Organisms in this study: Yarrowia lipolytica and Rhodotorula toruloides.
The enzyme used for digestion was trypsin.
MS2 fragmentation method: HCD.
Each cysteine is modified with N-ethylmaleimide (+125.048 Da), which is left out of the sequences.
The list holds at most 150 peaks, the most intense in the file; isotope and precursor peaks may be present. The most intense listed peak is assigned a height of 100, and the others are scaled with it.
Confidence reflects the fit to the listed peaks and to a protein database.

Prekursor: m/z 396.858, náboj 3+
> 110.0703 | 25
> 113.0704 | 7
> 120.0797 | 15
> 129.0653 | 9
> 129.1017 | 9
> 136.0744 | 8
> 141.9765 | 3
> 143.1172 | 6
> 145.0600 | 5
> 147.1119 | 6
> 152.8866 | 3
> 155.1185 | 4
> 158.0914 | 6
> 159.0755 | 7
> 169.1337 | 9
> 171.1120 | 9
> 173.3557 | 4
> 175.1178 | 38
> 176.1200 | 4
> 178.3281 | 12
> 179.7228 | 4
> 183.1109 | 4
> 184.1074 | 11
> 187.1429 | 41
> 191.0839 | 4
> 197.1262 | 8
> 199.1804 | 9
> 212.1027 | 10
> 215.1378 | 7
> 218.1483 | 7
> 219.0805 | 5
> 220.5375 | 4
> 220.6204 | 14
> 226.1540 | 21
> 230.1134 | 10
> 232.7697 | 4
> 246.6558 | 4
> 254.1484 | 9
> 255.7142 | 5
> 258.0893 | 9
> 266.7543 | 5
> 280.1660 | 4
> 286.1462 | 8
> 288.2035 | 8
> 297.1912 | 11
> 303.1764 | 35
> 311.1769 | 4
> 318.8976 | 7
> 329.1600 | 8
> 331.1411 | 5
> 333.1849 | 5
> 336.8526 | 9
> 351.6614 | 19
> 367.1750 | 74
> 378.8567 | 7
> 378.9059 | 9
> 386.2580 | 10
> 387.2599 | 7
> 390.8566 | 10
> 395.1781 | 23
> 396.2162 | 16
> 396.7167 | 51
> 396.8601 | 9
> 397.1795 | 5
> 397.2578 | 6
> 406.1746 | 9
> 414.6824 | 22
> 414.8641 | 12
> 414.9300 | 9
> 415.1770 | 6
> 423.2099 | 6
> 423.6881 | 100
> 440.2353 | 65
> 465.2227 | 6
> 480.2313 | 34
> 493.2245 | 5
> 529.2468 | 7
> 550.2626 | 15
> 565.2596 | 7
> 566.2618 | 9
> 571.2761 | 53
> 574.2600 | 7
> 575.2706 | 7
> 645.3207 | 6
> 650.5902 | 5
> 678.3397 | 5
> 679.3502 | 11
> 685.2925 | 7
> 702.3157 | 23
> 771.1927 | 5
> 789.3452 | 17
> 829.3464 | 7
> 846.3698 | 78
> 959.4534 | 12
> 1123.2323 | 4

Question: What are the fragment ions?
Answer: y1 = 175.1178, y2 = 303.1764, y3 = 440.2353, y3 2+ = 220.6204, y4 = 571.2761, y5 = 702.3157, y5 2+ = 351.6614, y6 = 789.3452, y6 2+ = 395.1781, y7 = 846.3698, y7 2+ = 423.6881, y8 = 959.4534, y8 2+ = 480.2313, b2 = 129.0653, b3 = 230.1134, y1-NH3 = 158.0914, y3-NH3 = 423.2099, y5-NH3 = 685.2925, y7-NH3 = 829.3464, y7-H2O 2+ = 414.6824, y7-NH3 2+ = 415.1770, y10-H2O 2+ = 550.2626, b3-H2O = 212.1027, prec-H2O 3+ = 390.8566, prec 3+ = 396.8601, int. LG-CO = 143.1172, int. GS = 145.0600, int. GT = 159.0755, int. LG = 171.1120, int. TL-CO = 187.1429, int. SM-CO = 191.0839, int. TL-H2O = 197.1262, int. TL = 215.1378, int. SM = 219.0805, imm H = 110.0703, y1 isotope = 176.1200

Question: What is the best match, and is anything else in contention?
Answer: AGTLGSMMHQR
Estimated confidence: 0.99